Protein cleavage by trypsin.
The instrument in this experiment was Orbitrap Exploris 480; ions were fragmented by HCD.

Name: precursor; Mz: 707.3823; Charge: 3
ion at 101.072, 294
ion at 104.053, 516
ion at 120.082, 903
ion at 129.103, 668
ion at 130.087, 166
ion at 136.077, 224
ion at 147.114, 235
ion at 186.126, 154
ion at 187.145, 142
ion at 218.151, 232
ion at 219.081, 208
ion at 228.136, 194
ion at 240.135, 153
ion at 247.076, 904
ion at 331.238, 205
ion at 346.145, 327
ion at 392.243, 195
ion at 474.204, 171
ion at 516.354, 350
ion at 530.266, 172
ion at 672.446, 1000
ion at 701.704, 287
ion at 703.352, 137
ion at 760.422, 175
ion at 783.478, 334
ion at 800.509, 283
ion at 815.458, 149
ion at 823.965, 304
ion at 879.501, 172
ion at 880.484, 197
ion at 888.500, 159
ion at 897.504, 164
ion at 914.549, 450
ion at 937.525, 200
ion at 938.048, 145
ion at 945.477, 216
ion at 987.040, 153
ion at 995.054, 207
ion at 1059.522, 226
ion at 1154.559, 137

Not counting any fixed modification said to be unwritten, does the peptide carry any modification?
No, there is none to report.

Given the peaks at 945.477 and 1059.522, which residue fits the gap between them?
The step is 114.045; asparagine (N) has residue mass 114.043 and matches it.

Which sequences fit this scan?
#1 MDVQKTLENFNQGVGKLAK (prob. 99%)

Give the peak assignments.
imm. Q = 101.072 | imm. M = 104.053 | imm. F = 120.082 | y1-H2O = 129.103 | y1-NH3 = 130.087 | y1 = 147.114 | internal-GK = 186.126 | y2 = 218.151 | a2 = 219.081 | internal-VQ = 228.136 | b2 = 247.076 | y3 = 331.238 | b3 = 346.145 | y8-NH3²⁺ = 392.243 | b4 = 474.204 | y5 = 516.354 | b9²⁺ = 530.266 | y7 = 672.446 | precursor-NH3³⁺ = 701.704 | b6 = 703.352 | y8-NH3 = 783.478 | y8 = 800.509 | y15-NH3²⁺ = 815.458 | y15²⁺ = 823.965 | y16-NH3²⁺ = 879.501 | y9 = 914.549 | y17²⁺ = 937.525 | b8 = 945.477 | y18²⁺ = 995.054 | b9 = 1059.522

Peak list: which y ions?
y1, y2, y3, y5, y7, y8, y9, y15, y17 and y18.

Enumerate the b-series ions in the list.
b2, b3, b4, b6, b8 and b9.